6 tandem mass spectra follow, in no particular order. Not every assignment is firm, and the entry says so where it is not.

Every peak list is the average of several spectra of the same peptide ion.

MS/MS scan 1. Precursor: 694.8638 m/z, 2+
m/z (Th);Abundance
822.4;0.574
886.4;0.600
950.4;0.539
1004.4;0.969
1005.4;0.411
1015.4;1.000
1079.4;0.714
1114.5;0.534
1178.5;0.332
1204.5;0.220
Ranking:
  LPVEQAITNTM(+15.99)R (0.90)
Intensity explained: 37%
Order taken from the database: L1-P2, A6-R12
Peaks accounted for:
822.4,y7
950.4,y8 +Q
1079.4,y9 +E
1178.5,y10 +V

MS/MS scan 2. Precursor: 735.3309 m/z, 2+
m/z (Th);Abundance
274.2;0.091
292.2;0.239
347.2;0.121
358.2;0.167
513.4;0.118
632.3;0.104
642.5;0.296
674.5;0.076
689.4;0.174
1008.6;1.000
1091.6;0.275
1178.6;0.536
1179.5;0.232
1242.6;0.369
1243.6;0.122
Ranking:
  NLSM(+15.99)GMNLNNM(+15.99)AK (0.35)
  NLSM(+15.99)GM(+15.99)NLNNMAK (0.20)
Too few site-determining ions to place the modification firmly.
Peaks accounted for (first sequence):
1008.6,y9
1242.6,y11 +SM(+15.99)
347.2,y3-H2O
689.4,y6-NH3
632.3,b6-H2O
1243.6,y11 iso1

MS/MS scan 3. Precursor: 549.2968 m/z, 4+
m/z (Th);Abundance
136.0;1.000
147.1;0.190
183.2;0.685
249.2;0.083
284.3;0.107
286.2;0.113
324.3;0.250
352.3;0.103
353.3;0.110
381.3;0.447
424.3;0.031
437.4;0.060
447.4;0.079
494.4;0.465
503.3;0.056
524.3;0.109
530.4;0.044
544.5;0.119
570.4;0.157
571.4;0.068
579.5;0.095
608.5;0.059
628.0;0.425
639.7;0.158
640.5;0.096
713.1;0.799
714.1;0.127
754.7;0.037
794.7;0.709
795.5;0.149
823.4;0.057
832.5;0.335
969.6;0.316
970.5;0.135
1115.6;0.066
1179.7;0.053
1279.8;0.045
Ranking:
  LGIPIIYGIDAVHGHNN(+0.98)VYK (0.70)
  LGIPIIYGIDAVHGHN(+0.98)NVYK (0.30)
Too few site-determining ions to place the modification firmly.
Peaks accounted for (first sequence):
147.1,y1 +K
524.3,y4 +N(+0.98)VY
832.5,y7 +GHN
969.6,y8 +H
570.4,y10++ +AV
628.0,y11++ +D
713.1,y13++ +GI
794.7,y14++ +Y
284.3,b3 +LGI
381.3,b4 +P
494.4,b5 +I
353.3,a4
579.5,a6
136.0,imm(Y)
970.5,y8 iso1

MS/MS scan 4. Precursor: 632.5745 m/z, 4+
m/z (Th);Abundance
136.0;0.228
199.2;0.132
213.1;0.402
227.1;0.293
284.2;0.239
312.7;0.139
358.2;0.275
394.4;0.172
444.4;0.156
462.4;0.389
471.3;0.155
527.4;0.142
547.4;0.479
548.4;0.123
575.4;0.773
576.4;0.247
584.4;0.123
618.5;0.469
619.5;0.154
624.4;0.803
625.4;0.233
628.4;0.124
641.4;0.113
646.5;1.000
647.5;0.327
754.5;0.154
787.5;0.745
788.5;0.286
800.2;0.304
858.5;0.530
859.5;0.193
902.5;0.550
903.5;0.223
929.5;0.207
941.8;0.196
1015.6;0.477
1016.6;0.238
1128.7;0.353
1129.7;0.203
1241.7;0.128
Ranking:
  RAFSIAPDAPEMLLLDYPSHQR (0.99)
Intensity explained: 84%
Order taken from the database: R1-S4, P7-D8, P10-M12, S19-R22
Peaks accounted for:
527.4,y4
624.4,y5 +P
312.7,y5++
787.5,y6 +Y
394.4,y6++
902.5,y7 +D
1015.6,y8 +L
1128.7,y9 +L
1241.7,y10 +L
800.2,y13++ +PEM
941.8,y16++ +PDA
462.4,b4
575.4,b5 +I
646.5,b6 +A
858.5,b8 +PD
929.5,b9 +A
358.2,b3-NH3
444.4,b4-H2O
547.4,a5
618.5,a6
136.0,imm(Y)
576.4,b5 iso1
625.4,y5 iso1
647.5,b6 iso1
788.5,y6 iso1
859.5,b8 iso1
903.5,y7 iso1
1016.6,y8 iso1
1129.7,y9 iso1

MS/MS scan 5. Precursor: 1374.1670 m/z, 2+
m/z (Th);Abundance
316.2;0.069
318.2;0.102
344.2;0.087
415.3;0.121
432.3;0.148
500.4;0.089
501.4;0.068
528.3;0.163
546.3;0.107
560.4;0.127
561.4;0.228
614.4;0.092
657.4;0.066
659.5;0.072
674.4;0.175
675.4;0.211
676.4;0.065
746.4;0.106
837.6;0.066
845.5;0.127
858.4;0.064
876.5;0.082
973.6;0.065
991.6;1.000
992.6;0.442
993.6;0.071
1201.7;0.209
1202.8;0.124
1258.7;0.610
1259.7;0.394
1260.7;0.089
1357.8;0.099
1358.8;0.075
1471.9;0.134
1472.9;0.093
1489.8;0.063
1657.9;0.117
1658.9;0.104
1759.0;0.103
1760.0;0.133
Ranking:
  MALDDLC(+57.02)GLTGENVGPLPGYIEDAVK (0.99)
Intensity explained: 81%
Order taken from the database: M1-L3, C7-L9, G11-E12, P16-L17, P18-G19, D23-K26
Peaks accounted for:
432.3,y4
561.4,y5 +E
674.4,y6 +I
837.6,y7 +Y
991.6,y9 +PG
1201.7,y11 +PL
1258.7,y12 +G
1357.8,y13 +V
1471.9,y14 +N
1657.9,y16 +GE
1759.0,y17 +T
316.2,b3 +MAL
546.3,b5 +DD
659.5,b6 +L
1489.8,b14
415.3,y4-NH3
657.4,y6-NH3
973.6,y9-H2O
528.3,b5-H2O
858.4,b8-H2O
876.5,b8 or y8-H2O
992.6,y9 iso1
1202.8,y11 iso1
1259.7,y12 iso1
1358.8,y13 iso1
1472.9,y14 iso1
1658.9,y16 iso1
1760.0,y17 iso1

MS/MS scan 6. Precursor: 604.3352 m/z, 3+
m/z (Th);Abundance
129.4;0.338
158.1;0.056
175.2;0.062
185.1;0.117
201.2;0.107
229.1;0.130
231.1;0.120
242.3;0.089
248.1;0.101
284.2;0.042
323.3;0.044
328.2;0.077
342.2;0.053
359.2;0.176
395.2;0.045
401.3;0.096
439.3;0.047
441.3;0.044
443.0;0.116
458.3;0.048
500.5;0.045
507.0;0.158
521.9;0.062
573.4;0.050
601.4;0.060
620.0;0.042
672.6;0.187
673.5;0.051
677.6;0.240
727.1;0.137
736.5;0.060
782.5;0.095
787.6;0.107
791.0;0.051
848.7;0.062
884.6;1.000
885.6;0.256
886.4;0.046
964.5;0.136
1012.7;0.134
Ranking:
  N(+0.98)DQVDLLKPDATVILR (0.98)
Intensity explained: 73%
Order taken from the database: none
Peaks accounted for:
175.2,y1 +R
401.3,y3 +IL
201.2,y3++
500.5,y4 +V
601.4,y5 +T
672.6,y6 +A
787.6,y7 +D
884.6,y8 +P
443.0,y8++
1012.7,y9 +K
507.0,y9++
620.0,y11++ +LL
677.6,y12++ +D
727.1,y13++ +V
791.0,y14++ +Q
848.7,y15++ +D
231.1,b2 +N(+0.98)D
359.2,b3 +Q
458.3,b4 +V
573.4,b5 +D
158.1,y1-NH3
342.2,b3-NH3
441.3,b4-NH3
782.5,b7-NH3
673.5,y6 iso1
885.6,y8 iso1

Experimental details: The sample was taken from Zea mays. Fragmentation: HCD. Fragments were measured at unit resolution, so match them within 0.5 m/z.